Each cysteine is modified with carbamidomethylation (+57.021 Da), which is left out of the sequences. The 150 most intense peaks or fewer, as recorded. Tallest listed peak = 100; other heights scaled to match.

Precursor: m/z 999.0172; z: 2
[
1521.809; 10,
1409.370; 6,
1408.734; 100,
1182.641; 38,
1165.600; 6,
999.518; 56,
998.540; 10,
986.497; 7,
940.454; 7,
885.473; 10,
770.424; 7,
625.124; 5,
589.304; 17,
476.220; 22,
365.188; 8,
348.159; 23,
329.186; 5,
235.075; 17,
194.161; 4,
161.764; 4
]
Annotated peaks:
| m/z | ion |
|---|---|
| 235.075 | b2 |
| 348.159 | b3 |
| 476.220 | b4 |
| 589.304 | b5 |
| 885.473 | y9 |
| 1165.600 | y12-NH3 |
| 1182.641 | y12 |
| 1408.734 | y14 |
| 1521.809 | y15 |
Sequence: M(+15.99)SLQLPEPVTPSASEVAPK, good, 90%
Modified residues: oxidation on M1; Elemental formula: C87H145N21O30S; Calculated mass: 1996.0187 Da; Explained intensity: 67%; Backbone bonds with an ion: 6 of 18; Source protein: Lariat debranching enzyme isoform X1 (LOC113501358, A0A7E5WC40); Taxon: Trichoplusia ni; Precursor neutral mass: 1996.020 Da; Order not fixed by the main ion series: M1-S2, P6-E7, P8-T10, P11-K19

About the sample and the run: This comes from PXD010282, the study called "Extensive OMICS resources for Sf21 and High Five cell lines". The study covers Spodoptera frugiperda and Trichoplusia ni. Conditions of this sample: strain: High Five; material: cells; extract: tryptic peptides, high pH reversed-phase prefractionated; method: MaxQuant Andromeda peak list, HCD FTMS. Digestion was done with trypsin. Fragment m/z values are singly charged equivalents where a charge could be assigned, and as recorded otherwise.